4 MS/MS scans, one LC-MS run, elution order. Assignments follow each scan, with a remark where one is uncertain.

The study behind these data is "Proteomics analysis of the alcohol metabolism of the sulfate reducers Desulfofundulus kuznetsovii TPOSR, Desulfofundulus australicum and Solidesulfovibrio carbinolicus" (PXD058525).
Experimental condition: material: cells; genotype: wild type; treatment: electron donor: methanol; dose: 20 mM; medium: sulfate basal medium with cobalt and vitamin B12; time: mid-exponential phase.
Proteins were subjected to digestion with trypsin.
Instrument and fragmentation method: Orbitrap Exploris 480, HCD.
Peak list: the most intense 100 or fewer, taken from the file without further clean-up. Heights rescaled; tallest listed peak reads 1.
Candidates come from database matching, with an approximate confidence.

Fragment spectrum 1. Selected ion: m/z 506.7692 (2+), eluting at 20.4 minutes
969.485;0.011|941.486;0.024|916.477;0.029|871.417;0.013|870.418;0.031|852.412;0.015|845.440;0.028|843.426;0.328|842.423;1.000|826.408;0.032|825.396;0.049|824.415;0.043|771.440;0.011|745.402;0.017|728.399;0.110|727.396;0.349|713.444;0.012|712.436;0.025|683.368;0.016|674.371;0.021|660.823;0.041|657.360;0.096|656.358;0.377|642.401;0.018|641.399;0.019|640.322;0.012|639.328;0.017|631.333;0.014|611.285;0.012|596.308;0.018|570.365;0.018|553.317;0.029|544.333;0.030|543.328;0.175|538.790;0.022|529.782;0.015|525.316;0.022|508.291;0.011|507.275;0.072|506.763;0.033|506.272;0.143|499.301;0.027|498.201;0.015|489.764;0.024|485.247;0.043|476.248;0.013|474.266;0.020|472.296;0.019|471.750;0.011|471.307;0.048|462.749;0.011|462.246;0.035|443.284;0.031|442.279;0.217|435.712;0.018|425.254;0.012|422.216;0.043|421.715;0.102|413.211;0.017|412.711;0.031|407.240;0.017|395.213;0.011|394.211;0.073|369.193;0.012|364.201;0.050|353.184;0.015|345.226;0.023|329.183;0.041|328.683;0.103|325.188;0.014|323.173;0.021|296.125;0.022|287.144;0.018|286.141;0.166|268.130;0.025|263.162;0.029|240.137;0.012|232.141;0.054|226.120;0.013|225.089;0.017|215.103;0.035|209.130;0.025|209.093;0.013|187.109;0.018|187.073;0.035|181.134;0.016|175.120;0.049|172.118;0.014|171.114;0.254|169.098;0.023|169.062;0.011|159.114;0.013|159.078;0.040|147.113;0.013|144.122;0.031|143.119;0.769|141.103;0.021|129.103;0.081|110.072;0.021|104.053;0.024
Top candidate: no reliable match

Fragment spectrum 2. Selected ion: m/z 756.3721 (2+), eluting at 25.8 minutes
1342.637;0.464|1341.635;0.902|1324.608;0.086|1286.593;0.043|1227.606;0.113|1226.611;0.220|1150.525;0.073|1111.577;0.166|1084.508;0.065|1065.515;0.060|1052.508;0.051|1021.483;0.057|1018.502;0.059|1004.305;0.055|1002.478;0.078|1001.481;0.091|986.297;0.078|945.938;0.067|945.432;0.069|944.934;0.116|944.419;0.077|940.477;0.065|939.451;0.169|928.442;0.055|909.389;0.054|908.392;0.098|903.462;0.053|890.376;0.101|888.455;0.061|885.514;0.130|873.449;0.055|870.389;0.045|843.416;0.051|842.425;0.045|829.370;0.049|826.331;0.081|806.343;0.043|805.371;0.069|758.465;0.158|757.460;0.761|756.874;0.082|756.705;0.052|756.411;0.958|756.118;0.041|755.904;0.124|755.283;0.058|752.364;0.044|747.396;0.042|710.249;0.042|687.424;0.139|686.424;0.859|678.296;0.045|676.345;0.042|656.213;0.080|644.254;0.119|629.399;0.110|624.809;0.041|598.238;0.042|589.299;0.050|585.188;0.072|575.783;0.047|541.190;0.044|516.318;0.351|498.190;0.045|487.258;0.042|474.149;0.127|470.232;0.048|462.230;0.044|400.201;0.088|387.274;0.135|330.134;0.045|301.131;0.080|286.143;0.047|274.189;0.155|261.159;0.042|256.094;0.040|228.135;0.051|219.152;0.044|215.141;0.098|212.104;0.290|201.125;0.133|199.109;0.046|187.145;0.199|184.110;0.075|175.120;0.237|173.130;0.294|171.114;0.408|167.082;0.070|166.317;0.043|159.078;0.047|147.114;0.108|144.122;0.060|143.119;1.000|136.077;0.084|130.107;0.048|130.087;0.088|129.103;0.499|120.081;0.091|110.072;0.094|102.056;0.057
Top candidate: AVDDD[Dehydrated]EQAGIEIVR
Assignment confidence: likely
Other candidates: AVDDDE[Dehydrated]QAGIEIVR - unlikely
These differ only in where the modification sits.
From protein: Chaperonin GroEL (groL, A0A4V0YRB5)
Explained peaks (best match): [(143.119, "a2"), (1341.635, "y12"), (686.424, "y6"), (1342.637, "y12 isotope"), (171.114, "b2"), (516.318, "y4"), (175.120, "y1"), (1226.611, "y11"), (1111.577, "y10"), (274.189, "y2"), (687.424, "y6 isotope"), (387.274, "y3"), (885.514, "y8"), (1227.606, "y11 isotope"), (629.399, "y5"), (1324.608, "y12-NH3"), (826.331, "b8"), (144.122, "a2 isotope"), (102.056, "Imm-E"), (286.143, "b3"), (330.134, "VDD internal"), (498.190, "b5")]

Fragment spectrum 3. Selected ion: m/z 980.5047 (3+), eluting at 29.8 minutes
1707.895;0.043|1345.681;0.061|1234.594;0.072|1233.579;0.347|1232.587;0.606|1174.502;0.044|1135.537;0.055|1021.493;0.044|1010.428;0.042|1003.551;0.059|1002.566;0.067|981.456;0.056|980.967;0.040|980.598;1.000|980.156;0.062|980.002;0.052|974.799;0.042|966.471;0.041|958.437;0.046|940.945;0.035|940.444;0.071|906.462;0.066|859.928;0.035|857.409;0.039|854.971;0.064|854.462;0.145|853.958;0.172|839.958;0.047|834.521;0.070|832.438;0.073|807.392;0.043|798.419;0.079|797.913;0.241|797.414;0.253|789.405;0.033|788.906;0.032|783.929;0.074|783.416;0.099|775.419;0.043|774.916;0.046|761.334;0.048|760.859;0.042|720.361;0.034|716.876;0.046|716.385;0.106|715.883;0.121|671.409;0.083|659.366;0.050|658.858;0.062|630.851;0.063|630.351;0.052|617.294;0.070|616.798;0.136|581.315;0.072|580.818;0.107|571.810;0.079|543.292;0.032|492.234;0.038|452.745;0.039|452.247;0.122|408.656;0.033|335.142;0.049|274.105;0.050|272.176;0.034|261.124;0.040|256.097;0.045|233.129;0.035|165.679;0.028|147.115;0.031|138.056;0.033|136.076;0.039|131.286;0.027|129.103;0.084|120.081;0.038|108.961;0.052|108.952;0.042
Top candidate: GGRHPVVEAVTGVGNYIPNDVSLDESTR with an M+1 precursor
Assignment confidence: confident
Other candidates: -
Mods: none
Explained intensity: 48%
From protein: DNA mismatch repair protein MutS (mutS, A0A4P6HQQ4)
Residues whose order the peaks leave open: G1-E8, T11-G12, L23-R28
Explained peaks: [(1232.587, "y11"), (797.414, "b16 2+"), (797.913, "b16 2+ isotope"), (853.958, "b17 2+"), (854.462, "b17 2+ isotope"), (616.798, "y11 2+"), (452.247, "b9 2+"), (715.883, "b15 2+"), (580.818, "b12 2+"), (716.385, "b15 2+ isotope"), (571.810, "b12-H2O 2+"), (798.419, "b16 2+ 2nd isotope"), (832.438, "b8"), (581.315, "b12 2+ isotope"), (617.294, "y11 2+ isotope"), (1002.566, "b10"), (906.462, "y8"), (854.971, "b17 2+ 2nd isotope"), (630.851, "b13 2+ isotope"), (658.858, "b14 2+"), (1345.681, "y12"), (1135.537, "y10"), (630.351, "b13 2+"), (1021.493, "y9"), (807.392, "y7"), (452.745, "b9 2+ isotope"), (136.076, "Imm-Y"), (720.361, "y6"), (789.405, "b16-NH3 2+ isotope"), (788.906, "b16-NH3 2+"), (543.292, "b11-H2O 2+")]

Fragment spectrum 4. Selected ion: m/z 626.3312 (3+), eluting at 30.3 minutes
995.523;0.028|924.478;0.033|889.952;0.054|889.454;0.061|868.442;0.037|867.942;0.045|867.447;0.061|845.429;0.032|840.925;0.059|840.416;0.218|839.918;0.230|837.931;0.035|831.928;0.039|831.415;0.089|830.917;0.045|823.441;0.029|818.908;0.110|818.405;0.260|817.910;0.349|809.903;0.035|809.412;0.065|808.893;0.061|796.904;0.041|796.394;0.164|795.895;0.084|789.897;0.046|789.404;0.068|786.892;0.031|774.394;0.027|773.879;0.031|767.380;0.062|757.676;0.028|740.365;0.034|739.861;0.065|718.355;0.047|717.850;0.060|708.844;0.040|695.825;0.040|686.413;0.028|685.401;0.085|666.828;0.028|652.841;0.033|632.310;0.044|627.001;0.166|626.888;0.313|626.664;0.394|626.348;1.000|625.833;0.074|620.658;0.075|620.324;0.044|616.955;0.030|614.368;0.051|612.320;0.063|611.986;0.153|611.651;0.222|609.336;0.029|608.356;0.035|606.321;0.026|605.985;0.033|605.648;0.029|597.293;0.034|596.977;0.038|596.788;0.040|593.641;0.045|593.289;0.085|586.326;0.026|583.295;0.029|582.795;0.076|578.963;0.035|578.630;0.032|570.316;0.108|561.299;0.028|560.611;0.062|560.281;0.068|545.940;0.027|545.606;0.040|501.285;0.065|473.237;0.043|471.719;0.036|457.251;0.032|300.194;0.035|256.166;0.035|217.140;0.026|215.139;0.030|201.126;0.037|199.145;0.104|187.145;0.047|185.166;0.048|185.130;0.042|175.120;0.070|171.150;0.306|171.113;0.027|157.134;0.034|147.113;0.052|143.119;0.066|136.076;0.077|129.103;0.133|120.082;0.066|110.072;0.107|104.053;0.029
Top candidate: VVTVFTEQIHALGPATR, carrying a potassium ion in place of a proton (+37.956 Da) at an undetermined site
Assignment confidence: probable
Other candidates: -
From protein: Hydrogenase iron-sulfur subunit (C3Y92_00570, A0A4P6HF81)
Explained peaks: [(171.150, "a2"), (839.918, "y15 2+"), (840.416, "y15 2+ isotope"), (110.072, "Imm-H"), (199.145, "b2"), (831.415, "y15-NH3 2+"), (685.401, "y7"), (620.658, "parent-NH3 3+"), (175.120, "y1"), (560.281, "y15 3+"), (789.404, "y14 2+"), (120.082, "Imm-F"), (501.285, "y5"), (739.861, "y13 2+"), (560.611, "y15 3+ isotope"), (889.454, "y16 2+"), (840.925, "y15 2+ 2nd isotope"), (889.952, "y16 2+ isotope"), (614.368, "y6"), (830.917, "y15-H2O 2+"), (620.324, "parent-H2O 3+"), (632.310, "b11 2+"), (596.788, "b10 2+"), (708.844, "b13-NH3 2+"), (300.194, "b3"), (597.293, "b10 2+ isotope"), (740.365, "y13 2+ isotope")]